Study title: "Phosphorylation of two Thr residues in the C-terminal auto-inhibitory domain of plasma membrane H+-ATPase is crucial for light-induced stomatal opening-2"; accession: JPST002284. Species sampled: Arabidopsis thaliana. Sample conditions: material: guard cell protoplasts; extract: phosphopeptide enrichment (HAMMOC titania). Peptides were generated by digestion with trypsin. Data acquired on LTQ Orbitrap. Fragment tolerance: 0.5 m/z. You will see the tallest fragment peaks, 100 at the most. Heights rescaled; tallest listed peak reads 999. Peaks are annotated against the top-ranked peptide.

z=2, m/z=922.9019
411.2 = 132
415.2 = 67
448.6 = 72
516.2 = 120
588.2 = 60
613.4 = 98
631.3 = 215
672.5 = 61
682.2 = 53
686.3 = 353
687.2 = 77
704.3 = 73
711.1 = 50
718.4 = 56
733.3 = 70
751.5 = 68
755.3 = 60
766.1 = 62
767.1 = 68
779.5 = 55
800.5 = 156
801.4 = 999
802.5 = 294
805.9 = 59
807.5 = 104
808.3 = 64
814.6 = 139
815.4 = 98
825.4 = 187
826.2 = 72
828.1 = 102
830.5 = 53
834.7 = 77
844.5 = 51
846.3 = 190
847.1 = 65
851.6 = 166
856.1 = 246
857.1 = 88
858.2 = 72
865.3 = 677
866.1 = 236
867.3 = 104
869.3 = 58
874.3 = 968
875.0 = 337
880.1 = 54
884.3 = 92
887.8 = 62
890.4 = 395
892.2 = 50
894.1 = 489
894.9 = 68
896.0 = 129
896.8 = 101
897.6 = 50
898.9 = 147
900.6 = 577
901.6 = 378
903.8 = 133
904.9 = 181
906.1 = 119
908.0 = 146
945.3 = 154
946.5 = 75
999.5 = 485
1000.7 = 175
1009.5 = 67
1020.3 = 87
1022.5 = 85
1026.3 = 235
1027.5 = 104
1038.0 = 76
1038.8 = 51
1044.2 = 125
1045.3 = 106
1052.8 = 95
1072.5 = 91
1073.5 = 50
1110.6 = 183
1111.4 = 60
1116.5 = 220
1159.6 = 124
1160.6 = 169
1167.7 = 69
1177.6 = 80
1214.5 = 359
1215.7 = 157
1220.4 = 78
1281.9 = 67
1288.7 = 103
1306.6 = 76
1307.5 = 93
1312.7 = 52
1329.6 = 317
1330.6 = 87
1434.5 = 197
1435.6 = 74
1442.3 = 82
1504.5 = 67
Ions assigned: 411.2 -> y3 | 686.3 -> y5 | 801.4 -> y6 | 900.6 -> y7 | 999.5 -> y8 | 1214.5 -> y10 | 1329.6 -> y11 | 779.5 -> y13++ | 516.2 -> b5 | 631.3 -> b6 | 718.4 -> b7 | 846.3 -> b8 | 945.3 -> b9 | 1159.6 -> b11 | 1306.6 -> b12 | 1434.5 -> b13 | 588.2 -> y5-H3PO4 | 1116.5 -> y10-H3PO4 | 830.5 -> y15-H3PO4++ | 874.3 -> parent-H3PO4++ | 687.2 -> y5 13C | 802.5 -> y6 13C | 847.1 -> b8 13C | 901.6 -> y7 13C | 946.5 -> b9 13C | 1000.7 -> y8 13C | 1215.7 -> y10 13C | 1330.6 -> y11 13C | 1435.6 -> b13 13C
Best candidate: SEADLDSQVVDFQS[Phospho]PK (99%)
Formula: C75H118N19O33P | Monoisotopic mass: 1843.7877 Da | Mass error: +0.8 ppm | Bonds covered: 10 of 15 | Source protein: Uncharacterized protein At1g76660 (At1g76660, Q9SRE5) | Position in protein: 354-369 | Neutral mass: 1843.789 Da | Residues the ladder does not order: S1-A3, D4-L5, S14-K16